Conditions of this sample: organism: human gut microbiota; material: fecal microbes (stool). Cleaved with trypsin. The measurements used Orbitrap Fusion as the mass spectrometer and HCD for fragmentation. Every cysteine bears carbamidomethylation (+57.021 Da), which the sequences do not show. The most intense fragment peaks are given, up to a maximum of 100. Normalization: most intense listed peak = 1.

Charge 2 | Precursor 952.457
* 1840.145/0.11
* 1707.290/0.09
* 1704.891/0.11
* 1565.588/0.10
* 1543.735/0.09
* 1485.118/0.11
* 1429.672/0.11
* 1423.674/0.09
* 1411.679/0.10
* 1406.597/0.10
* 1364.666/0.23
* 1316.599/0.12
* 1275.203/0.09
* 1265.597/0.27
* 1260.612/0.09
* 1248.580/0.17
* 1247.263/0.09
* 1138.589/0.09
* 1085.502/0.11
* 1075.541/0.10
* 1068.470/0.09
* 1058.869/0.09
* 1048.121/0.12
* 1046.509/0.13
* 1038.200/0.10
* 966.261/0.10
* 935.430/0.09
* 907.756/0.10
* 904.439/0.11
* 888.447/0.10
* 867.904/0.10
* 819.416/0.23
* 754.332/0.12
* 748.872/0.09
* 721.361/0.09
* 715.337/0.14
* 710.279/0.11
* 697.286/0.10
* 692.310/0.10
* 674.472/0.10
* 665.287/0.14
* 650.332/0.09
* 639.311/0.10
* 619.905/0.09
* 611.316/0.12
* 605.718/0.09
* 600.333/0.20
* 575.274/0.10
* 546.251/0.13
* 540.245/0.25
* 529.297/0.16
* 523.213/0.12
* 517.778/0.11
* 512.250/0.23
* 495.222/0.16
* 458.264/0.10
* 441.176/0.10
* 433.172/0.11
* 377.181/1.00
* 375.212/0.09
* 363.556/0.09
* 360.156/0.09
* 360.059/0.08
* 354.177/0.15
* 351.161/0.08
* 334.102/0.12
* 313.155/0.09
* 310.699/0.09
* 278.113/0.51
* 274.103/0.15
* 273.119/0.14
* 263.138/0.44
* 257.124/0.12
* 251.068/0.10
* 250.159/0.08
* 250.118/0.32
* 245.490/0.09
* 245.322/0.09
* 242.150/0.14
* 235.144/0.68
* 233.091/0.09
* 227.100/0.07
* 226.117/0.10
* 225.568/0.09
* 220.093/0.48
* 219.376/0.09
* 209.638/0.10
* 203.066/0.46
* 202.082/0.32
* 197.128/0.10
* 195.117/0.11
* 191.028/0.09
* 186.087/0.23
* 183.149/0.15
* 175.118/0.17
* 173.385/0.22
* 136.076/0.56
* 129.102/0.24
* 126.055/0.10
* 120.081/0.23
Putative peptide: VYNYVDW[+31.9898]IKDTIAANS, 85%
Mods: dioxidation on W7
Calculated mass: 1902.9000 Da
Backbone bonds with an ion: 8 of 15
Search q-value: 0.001
Precursor neutral mass: 1902.899 Da
Marked peaks: 220.093 y2, 819.416 y8, 1265.597 y11, 1364.666 y12, 263.138 b2, 377.181 b3, 540.245 b4, 639.311 b5, 754.332 b6, 1085.502 b8, 1429.672 b11, 715.337 b11^2, 202.082 y2-H2O, 203.066 y2-NH3, 273.119 y3-H2O, 274.103 y3-NH3, 1248.580 y11-NH3, 360.156 b3-NH3, 523.213 b4-NH3, 1068.470 b8-NH3, 235.144 a2, 512.250 a4, 611.316 a5, 186.087 AN internal, 250.118 YN-CO internal, 257.124 AAN internal, 278.113 YN internal, 334.102 DW[+31.9898] internal, 433.172 VDW[+31.9898] internal, 441.176 YNY internal, 546.251 VDW[+31.9898]I internal, 136.076 Y immonium